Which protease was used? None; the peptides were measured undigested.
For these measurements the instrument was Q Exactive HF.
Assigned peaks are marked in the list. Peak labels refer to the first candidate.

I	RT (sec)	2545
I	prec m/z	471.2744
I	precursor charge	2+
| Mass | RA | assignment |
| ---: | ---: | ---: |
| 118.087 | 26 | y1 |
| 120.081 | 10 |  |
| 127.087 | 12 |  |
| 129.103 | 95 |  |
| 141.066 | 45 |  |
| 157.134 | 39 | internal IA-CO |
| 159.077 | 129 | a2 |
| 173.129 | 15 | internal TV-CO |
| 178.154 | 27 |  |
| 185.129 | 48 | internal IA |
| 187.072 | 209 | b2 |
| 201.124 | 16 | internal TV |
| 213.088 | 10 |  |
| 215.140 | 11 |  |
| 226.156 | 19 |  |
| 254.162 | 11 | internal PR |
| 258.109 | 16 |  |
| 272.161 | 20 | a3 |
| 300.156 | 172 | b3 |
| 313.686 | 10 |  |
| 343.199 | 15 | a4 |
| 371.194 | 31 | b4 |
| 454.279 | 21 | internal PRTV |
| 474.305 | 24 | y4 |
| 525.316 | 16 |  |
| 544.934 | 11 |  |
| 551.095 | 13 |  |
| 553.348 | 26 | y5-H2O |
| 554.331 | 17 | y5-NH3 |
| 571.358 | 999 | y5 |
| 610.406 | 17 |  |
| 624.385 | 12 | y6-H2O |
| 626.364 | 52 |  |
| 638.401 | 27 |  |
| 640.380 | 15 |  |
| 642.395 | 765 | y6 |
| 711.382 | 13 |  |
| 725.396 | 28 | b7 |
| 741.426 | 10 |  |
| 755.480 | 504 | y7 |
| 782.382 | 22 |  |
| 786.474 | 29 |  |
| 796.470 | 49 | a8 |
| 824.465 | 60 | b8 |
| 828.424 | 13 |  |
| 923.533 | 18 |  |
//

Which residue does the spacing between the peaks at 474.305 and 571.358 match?
The observed gap, 97.053, agrees with the residue mass of proline (P), 97.053.

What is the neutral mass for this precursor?
From (m/z − 1.00728) × 2 we get 940.534 Da.

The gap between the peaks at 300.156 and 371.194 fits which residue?
Here the gap is 71.038, a match for alanine (A) with its residue mass of 71.037.

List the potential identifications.
GEIAPRTVV (confidence 99%)